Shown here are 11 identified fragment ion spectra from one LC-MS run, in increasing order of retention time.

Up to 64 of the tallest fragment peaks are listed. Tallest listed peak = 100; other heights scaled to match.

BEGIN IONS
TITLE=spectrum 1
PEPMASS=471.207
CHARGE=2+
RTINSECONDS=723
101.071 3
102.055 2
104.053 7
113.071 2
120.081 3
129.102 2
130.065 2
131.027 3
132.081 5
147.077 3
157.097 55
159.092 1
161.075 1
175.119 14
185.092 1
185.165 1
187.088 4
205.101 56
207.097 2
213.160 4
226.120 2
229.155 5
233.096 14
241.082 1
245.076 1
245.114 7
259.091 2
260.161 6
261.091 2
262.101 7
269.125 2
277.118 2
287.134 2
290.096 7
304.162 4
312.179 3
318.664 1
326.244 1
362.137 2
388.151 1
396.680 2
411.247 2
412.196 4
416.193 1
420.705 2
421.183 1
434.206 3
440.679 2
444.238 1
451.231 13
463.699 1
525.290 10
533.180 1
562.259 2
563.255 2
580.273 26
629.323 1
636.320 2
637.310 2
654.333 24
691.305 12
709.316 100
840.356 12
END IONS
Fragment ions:
| m/z | ion |
|---|---|
| 175.119 | y1 +R |
| 304.162 | y2 +E |
| 451.231 | y3 +F |
| 580.273 | y4 +E |
| 709.316 | y5 +E |
| 840.356 | y6 +M |
| 233.096 | b2 +TM |
| 362.137 | b3 +E |
| 287.134 | y2-17 |
| 434.206 | y3-17 |
| 562.259 | y4-18 |
| 691.305 | y5-18 |
| 205.101 | a2 |
| 241.082 | internal EE-18 |
| 259.091 | internal EE |
| 261.091 | internal ME |
| 277.118 | internal EF |
| 102.055 | immonium E |
| 104.053 | immonium M |
| 120.081 | immonium F |
Matches:
1. TMEEFER - very strong, 99%
Modifications: none
Calculated mass: 940.3960 Da
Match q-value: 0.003
Neutral mass: 940.399 Da

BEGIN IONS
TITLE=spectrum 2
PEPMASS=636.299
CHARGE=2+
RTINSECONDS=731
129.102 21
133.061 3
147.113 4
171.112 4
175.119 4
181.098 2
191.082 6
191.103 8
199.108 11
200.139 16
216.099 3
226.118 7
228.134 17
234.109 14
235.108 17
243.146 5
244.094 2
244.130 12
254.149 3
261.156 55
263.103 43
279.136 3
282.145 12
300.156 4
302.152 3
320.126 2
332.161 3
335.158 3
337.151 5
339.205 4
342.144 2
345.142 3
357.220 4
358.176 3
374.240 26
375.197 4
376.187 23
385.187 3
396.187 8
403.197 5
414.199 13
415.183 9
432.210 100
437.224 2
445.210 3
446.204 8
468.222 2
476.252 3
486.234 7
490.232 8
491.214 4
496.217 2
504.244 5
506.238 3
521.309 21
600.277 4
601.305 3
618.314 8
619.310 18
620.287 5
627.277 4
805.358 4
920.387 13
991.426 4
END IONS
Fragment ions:
| m/z | ion |
|---|---|
| 175.119 | y1 +R |
| 375.197 | y3 +EA |
| 506.238 | y4 +M |
| 620.287 | y5 +N |
| 805.358 | y7 +GQ |
| 282.145 | b3 +[Gln->pyro-Glu]-QAV |
| 358.176 | y3-17 |
| 254.149 | a3 |
| 627.277 | parent-18^2 |
Matches:
1. [Gln->pyro-Glu]-QAVANGQNMEAR - strong, 90%
Modifications: cyclisation to pyroglutamate on the N-terminus
Calculated mass: 1270.5724 Da
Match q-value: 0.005
Neutral mass: 1270.583 Da

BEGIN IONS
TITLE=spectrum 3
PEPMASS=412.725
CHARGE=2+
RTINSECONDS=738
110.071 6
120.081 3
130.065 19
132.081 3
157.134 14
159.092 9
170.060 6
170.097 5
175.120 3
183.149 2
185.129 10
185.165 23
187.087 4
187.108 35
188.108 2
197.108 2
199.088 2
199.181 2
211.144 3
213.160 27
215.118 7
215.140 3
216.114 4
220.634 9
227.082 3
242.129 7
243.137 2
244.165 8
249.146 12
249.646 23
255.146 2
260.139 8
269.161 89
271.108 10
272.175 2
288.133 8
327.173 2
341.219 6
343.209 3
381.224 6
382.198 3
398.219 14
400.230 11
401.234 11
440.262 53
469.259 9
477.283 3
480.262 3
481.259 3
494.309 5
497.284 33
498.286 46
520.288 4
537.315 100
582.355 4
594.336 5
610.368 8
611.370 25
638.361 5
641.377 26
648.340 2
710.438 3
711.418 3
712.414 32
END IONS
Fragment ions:
| m/z | ion |
|---|---|
| 175.120 | y1 +R |
| 272.175 | y2 +P |
| 343.209 | y3 +A |
| 440.262 | y4 +P |
| 220.634 | y4^2 |
| 537.315 | y5 +P |
| 269.161 | y5^2 |
| 638.361 | y6 +T |
| 288.133 | b2 +WT |
| 255.146 | y2-17 |
| 520.288 | y5-17 |
| 260.139 | a2 |
| 159.092 | immonium W |
Matches:
1. WTPPAPR - very strong, 99%
Modifications: none
Calculated mass: 823.4341 Da
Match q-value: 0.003
Neutral mass: 823.435 Da

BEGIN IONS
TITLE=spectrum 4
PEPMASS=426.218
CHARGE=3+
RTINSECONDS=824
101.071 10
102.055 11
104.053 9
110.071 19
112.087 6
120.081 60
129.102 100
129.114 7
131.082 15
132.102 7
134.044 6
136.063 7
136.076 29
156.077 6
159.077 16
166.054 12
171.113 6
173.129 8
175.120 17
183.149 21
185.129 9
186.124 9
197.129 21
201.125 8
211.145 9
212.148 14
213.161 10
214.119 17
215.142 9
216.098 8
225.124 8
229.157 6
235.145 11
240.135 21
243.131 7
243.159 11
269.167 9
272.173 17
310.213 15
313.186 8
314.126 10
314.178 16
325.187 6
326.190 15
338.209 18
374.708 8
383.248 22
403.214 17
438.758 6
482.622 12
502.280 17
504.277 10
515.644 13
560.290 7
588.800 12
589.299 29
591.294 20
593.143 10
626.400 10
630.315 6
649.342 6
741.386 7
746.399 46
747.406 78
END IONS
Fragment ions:
| m/z | ion |
|---|---|
| 175.120 | y1 +R |
| 272.173 | y2 +P |
| 403.214 | y3 +M |
| 502.280 | y4 +V |
| 649.342 | y5 +F |
| 746.399 | y6 +P |
| 159.077 | b2 +TG |
| 243.131 | y4-17^2 |
| 131.082 | a2 |
| 102.055 | immonium E |
| 104.053 | immonium M |
| 112.087 | immonium R-17 |
| 120.081 | immonium F |
| 129.114 | immonium R |
Matches:
1. TGDEKPFVMPR - very strong, 99%
Modifications: none
Calculated mass: 1275.6282 Da
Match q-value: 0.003
Neutral mass: 1275.632 Da

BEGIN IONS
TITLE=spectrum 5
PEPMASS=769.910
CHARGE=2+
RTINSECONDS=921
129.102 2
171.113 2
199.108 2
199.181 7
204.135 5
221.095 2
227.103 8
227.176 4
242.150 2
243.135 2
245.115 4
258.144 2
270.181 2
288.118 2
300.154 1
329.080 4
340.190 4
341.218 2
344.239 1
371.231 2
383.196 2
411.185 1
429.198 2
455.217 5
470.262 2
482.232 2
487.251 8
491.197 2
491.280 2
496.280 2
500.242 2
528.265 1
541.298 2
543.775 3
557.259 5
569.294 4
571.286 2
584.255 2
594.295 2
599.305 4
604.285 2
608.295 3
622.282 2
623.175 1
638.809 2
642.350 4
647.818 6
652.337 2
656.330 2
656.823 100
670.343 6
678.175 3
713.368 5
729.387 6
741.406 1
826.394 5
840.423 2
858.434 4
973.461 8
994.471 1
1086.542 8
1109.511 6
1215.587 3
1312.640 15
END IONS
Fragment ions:
| m/z | ion |
|---|---|
| 204.135 | y2 +GK |
| 487.251 | y5 +PAD |
| 729.387 | y8 +GGK |
| 858.434 | y9 +E |
| 973.461 | y10 +D |
| 1086.542 | y11 +L |
| 543.775 | y11^2 |
| 1215.587 | y12 +E |
| 608.295 | y12^2 |
| 1312.640 | y13 +P |
| 656.823 | y13^2 |
| 713.368 | y14^2 +L |
| 227.176 | b2 +LL |
| 129.102 | y1-18 |
| 840.423 | y9-18 |
| 647.818 | y13-18^2 |
| 199.181 | a2 |
| 199.108 | internal PE-28 |
| 227.103 | internal PE |
| 243.135 | internal EL |
| 340.190 | internal LPE |
| 455.217 | internal PELD |
| 584.255 | internal PELDE |
Matches:
1. LLPELDEGGKPADGK - very strong, 99%
Modifications: none
Calculated mass: 1537.7988 Da
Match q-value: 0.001
Neutral mass: 1537.805 Da

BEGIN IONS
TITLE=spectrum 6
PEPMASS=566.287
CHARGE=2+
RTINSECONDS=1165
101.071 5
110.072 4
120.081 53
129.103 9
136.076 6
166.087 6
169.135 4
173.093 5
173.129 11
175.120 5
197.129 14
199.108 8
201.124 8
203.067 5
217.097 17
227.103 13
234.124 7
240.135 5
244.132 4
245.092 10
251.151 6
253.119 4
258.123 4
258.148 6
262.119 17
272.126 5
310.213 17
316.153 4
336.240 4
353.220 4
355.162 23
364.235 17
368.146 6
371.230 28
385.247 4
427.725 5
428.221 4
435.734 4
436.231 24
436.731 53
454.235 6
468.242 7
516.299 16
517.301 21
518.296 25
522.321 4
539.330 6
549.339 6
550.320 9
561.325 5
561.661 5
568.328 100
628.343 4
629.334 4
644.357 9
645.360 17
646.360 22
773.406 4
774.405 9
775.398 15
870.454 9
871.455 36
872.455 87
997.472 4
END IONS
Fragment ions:
| m/z | ion |
|---|---|
| 175.120 | y1 +R |
| 516.299 | y4 +PML |
| 644.357 | y5 +Q |
| 773.406 | y6 +E |
| 870.454 | y7 +P |
| 435.734 | y7^2 |
| 262.119 | b2 +FN |
| 245.092 | b2-17 |
| 234.124 | a2 |
| 101.071 | immonium Q |
| 120.081 | immonium F |
Matches:
1. FNPEQPMLR - very strong, 98%
Modifications: none
Calculated mass: 1130.5543 Da
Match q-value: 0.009
Neutral mass: 1130.559 Da

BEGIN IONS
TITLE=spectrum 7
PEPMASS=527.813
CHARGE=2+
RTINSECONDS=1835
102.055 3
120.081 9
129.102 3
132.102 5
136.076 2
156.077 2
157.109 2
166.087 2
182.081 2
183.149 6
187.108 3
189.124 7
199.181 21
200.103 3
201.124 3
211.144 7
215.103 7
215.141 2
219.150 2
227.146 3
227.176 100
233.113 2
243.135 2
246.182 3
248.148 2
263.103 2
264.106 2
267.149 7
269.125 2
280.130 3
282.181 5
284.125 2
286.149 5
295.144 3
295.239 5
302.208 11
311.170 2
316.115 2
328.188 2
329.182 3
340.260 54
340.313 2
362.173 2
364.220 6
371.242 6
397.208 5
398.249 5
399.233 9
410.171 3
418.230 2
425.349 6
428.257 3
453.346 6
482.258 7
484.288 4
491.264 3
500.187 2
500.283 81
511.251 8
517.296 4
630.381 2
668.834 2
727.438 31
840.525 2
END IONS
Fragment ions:
| m/z | ion |
|---|---|
| 246.182 | y2 +VK |
| 418.230 | y4 +GD |
| 517.296 | y5 +V |
| 630.381 | y6 +L |
| 727.438 | y7 +P |
| 364.220 | y7^2 |
| 840.525 | y8 +I |
| 215.103 | b2 +VD |
| 328.188 | b3 +I |
| 129.102 | y1-18 |
| 187.108 | a2 |
Matches:
1. VDIPLVGDVK - strong, 90%
Modifications: none
Calculated mass: 1053.6070 Da
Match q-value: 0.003
Neutral mass: 1053.611 Da

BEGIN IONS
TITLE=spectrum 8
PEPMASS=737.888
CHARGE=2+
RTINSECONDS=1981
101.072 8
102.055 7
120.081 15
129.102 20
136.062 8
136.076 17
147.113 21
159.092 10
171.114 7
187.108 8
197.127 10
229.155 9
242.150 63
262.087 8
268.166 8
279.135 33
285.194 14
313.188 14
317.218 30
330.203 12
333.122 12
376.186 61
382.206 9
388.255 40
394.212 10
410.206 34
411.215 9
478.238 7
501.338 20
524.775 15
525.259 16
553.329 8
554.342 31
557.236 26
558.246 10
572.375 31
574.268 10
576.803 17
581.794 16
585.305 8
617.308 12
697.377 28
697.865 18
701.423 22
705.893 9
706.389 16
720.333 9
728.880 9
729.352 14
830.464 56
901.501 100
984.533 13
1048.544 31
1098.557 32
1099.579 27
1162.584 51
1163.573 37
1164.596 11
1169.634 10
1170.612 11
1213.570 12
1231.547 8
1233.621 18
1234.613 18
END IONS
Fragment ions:
| m/z | ion |
|---|---|
| 147.113 | y1 +K |
| 317.218 | y3 +GL |
| 388.255 | y4 +A |
| 501.338 | y5 +L |
| 572.375 | y6 +A |
| 701.423 | y7 +E |
| 830.464 | y8 +E |
| 901.501 | y9 +A |
| 1048.544 | y10 +M[Oxidation] |
| 524.775 | y10^2 |
| 1162.584 | y11 +N |
| 581.794 | y11^2 |
| 1233.621 | y12 +A |
| 617.308 | y12^2 |
| 242.150 | b3 +AGL |
| 313.188 | b4 +A |
| 574.268 | b6 +NM[Oxidation] |
| 129.102 | y1-18 |
| 984.533 | y10-64 |
| 410.206 | b5-17 |
| 557.236 | b6-17 |
| 101.072 | a2 |
| 285.194 | a4 |
| 728.880 | parent-18^2 |
| 171.114 | internal GL |
| 262.087 | internal NM[Oxidation] |
| 333.122 | internal ANM[Oxidation] |
| 102.055 | immonium E |
Matches:
1. AGLANM[Oxidation]AEEALAGLK - very strong, 99%
Modifications: oxidation on M6
Calculated mass: 1473.7497 Da
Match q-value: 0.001
Neutral mass: 1473.761 Da

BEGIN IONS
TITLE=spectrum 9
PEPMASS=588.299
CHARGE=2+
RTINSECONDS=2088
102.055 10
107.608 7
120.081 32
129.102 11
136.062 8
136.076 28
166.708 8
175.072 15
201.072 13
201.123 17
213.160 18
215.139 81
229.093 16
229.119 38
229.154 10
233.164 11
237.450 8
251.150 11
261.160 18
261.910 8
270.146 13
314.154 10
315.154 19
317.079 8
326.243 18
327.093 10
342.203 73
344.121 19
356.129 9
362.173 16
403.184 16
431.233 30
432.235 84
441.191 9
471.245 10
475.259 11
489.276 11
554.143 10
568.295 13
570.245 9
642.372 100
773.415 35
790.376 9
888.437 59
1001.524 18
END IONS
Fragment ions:
| m/z | ion |
|---|---|
| 642.372 | y5 |
| 773.415 | y6 +M |
| 888.437 | y7 +D |
| 1001.524 | y8 +L |
| 175.072 | b2 +SS |
| 403.184 | b4 +LD |
| 270.146 | b3-18 |
Matches:
1. SSLDMPAWLR - strong, 90%
Modifications: none
Calculated mass: 1174.5805 Da
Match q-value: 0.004
Neutral mass: 1174.583 Da

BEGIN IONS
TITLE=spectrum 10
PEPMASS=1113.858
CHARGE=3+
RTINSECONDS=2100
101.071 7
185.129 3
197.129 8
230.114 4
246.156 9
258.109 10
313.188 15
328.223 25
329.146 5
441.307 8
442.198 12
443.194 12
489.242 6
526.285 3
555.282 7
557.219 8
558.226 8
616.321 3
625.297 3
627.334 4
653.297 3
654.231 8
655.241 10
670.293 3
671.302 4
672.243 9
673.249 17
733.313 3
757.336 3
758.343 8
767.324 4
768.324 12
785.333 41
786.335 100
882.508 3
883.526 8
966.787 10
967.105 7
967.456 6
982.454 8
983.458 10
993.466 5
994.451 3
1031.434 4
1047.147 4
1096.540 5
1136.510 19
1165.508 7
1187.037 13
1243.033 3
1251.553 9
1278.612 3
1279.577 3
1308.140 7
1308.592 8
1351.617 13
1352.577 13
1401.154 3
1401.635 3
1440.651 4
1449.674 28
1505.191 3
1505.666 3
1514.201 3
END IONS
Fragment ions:
| m/z | ion |
|---|---|
| 246.156 | y2 +AR |
| 489.242 | y4 +QD |
| 733.313 | y6 +ED |
| 993.466 | y8 +FI |
| 1165.508 | y10 +GD |
| 1278.612 | y11 +L |
| 1031.434 | y18^2 |
| 1136.510 | y20^2 +PI |
| 1187.037 | y21^2 +T |
| 1251.553 | y22^2 +E |
| 1351.617 | y24^2 +SL |
| 1401.154 | y25^2 +V |
| 1449.674 | y26^2 +P |
| 1514.201 | y27^2 +E |
| 185.129 | b2 +IA |
| 313.188 | b3 +Q |
| 1243.033 | y22-17^2 |
| 1440.651 | y26-18^2 |
| 1505.191 | y27-18^2 |
| 1505.666 | y27-17^2 |
| 329.146 | internal AQE |
| 526.285 | internal PVSLE |
| 627.334 | internal PVSLET |
| 101.071 | immonium Q |
Matches:
1. IAQEPVSLETPIGEEEDSHLGDFIEDQDAR - very strong, 99%
Modifications: none
Calculated mass: 3338.5426 Da
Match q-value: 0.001
Neutral mass: 3338.552 Da

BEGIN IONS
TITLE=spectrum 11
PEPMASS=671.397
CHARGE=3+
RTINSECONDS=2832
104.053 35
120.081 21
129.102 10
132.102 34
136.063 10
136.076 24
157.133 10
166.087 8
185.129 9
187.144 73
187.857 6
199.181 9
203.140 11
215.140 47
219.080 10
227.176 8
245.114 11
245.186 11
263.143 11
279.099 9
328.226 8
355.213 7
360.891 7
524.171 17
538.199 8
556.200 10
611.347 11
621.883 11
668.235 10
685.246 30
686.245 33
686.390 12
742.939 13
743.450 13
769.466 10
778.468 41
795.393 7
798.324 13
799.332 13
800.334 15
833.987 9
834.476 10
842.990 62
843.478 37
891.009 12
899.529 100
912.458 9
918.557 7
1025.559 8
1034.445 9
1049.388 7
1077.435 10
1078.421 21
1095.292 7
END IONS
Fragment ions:
| m/z | ion |
|---|---|
| 621.883 | y11^2 |
| 742.939 | y13^2 +LE |
| 778.468 | y14^2 +A |
| 842.990 | y15^2 +E |
| 899.529 | y16^2 +L |
| 215.140 | b2 +TL |
| 328.226 | b3 +L |
| 129.102 | y1-18 |
| 769.466 | y14-18^2 |
| 833.987 | y15-18^2 |
| 834.476 | y15-17^2 |
| 891.009 | y16-17^2 |
| 187.144 | a2 |
| 157.133 | internal AL-28 |
| 185.129 | internal AL |
| 199.181 | internal LL-28 |
| 227.176 | internal LL |
Matches:
1. TLLEALEITERLAKIGNK - strong, 90%
Modifications: none
Calculated mass: 2011.1677 Da
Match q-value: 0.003
Neutral mass: 2011.169 Da

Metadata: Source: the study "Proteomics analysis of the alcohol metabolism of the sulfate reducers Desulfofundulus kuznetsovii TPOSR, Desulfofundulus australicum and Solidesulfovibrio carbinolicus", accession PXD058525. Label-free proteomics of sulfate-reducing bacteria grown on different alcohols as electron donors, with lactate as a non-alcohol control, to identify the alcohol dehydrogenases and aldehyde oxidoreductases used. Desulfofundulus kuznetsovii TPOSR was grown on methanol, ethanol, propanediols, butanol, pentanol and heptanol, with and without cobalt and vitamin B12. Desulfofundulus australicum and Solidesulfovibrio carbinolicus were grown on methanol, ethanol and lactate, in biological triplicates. Recorded for this sample: organism: Desulfofundulus kuznetsovii; strain: TPOSR; material: cells; genotype: wild type; treatment: electron donor: butanol; dose: 5 mM; medium: sulfate basal medium with cobalt and vitamin B12; time: mid-exponential phase; setting: 55 °C. Digestion enzyme: trypsin. Fragment spectra were generated by HCD and measured on Orbitrap Exploris 480.